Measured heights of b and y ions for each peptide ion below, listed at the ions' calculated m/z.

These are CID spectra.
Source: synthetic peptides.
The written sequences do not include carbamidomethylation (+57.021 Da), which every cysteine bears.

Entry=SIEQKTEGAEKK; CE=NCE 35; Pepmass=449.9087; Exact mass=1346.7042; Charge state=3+
mz	Relative intensity	annotation
147.113	100	y1
201.123	1300	b2
266.658	300	y5++
275.208	600	y2
330.166	300	b3
381.703	200	y7++
404.250	100	y3
408.709	200	b7++
437.219	400	b8++
475.287	100	y4
509.780	800	y9++
532.309	700	y5
537.259	500	b10++
574.301	9999	y10++
601.307	400	b11++
630.843	200	y11++
661.352	100	y6
762.399	100	y7
816.410	100	b7
873.431	200	b8

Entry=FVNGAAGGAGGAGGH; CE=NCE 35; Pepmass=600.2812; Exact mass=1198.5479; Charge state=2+
mz	Relative intensity	annotation
247.144	900	b2
270.120	400	y3
341.157	200	y4
361.187	800	b3
398.178	1000	y5
418.208	400	b4
455.200	3300	y6
477.213	5297	y13++
489.246	2199	b5
526.237	1600	y7
560.283	3300	b6
583.258	3701	y8
617.304	500	b7
640.280	9101	y9
674.326	400	b8
711.317	9999	y10
745.363	1100	b9
782.354	1500	y11
802.384	700	b10
839.375	2099	y12
859.406	200	b11
930.443	500	b12
953.418	3899	y13
987.464	100	b13
1044.486	200	b14

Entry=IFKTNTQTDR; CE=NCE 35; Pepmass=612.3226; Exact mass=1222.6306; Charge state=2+
mz	Relative intensity	annotation
175.119	300	y1
261.160	500	b2
290.146	100	y2
389.255	700	b3
391.194	600	y3
482.246	9101	y8++
490.302	1000	b4
519.252	800	y4
525.267	100	b9++
555.781	6298	y9++
604.345	2800	b5
620.300	900	y5
705.393	200	b6
734.343	3501	y6
833.452	200	b7
835.390	9999	y7
934.499	100	b8
963.485	3200	y8
1049.526	1300	b9
1110.554	200	y9

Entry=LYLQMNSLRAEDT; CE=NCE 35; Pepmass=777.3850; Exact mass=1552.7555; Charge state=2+
mz	Relative intensity	annotation
235.092	200	y2
277.155	1100	b2
364.135	200	y3
390.239	600	b3
435.172	500	y4
518.297	600	b4
560.303	800	b9++
582.769	300	y10++
591.273	2600	y5
595.821	1400	b10++
639.311	2500	y11++
649.338	800	b5
660.342	6601	b11++
704.357	1000	y6
717.856	9999	b12++
720.843	300	y12++
763.381	600	b6
791.389	1200	y7
850.413	400	b7
905.432	1999	y8
963.497	1100	b8
1036.473	2300	y9
1119.598	3300	b9
1164.531	1600	y10
1190.635	1200	b10
1277.615	1000	y11
1319.678	1700	b11

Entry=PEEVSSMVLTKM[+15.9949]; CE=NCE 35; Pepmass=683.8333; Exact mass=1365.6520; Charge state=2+
mz	Relative intensity	annotation
227.103	1809	b2
294.148	2127	y2
356.145	3830	b3
369.698	319	y6++
395.196	3298	y3
413.214	425	y7++
455.214	4467	b4
456.730	1064	y8++
506.264	425	y9++
508.280	5424	y4
542.246	1489	b5
570.786	1383	y10++
601.310	2021	b11++
607.348	3510	y5
629.278	1170	b6
635.307	425	y11++
738.389	1809	y6
760.318	1277	b7
825.421	3618	y7
859.387	3510	b8
912.453	9999	y8
972.471	2766	b9
1011.521	3830	y9
1073.518	2978	b10
1140.564	5000	y10
1201.613	4362	b11
1269.606	532	y11

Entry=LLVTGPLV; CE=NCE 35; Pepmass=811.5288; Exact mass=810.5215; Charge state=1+
mz	Relative intensity	annotation
326.244	300	b3
328.223	2900	y3
385.245	3999	y4
427.292	500	b4
484.313	1500	b5
486.292	9999	y5
581.366	800	b6
585.361	3701	y6
694.450	6000	b7
698.445	200	y7

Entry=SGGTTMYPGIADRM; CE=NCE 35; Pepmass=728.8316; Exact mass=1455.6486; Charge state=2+
mz	Relative intensity	annotation
303.130	100	b4
306.159	300	y2
404.178	100	b5
421.186	500	y3
492.223	1899	y4
535.218	800	b6
605.308	200	y5
628.294	200	y11++
654.306	500	b13++
656.805	300	y12++
662.329	1999	y6
698.281	1999	b7
759.382	9999	y7
795.334	100	b8
922.445	5400	y8
965.440	1200	b10
1036.477	300	b11
1053.486	1300	y9
1151.504	200	b12
1154.533	800	y10

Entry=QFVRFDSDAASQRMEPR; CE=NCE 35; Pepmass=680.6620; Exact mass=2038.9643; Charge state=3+
mz	Relative intensity	annotation
272.172	2700	y2
523.264	3300	y9++
532.255	200	y4
624.294	1300	y11++
755.341	500	y13++
793.399	800	b6
820.386	400	b14++
884.907	9999	b15++
933.434	200	b16++
995.458	1700	b8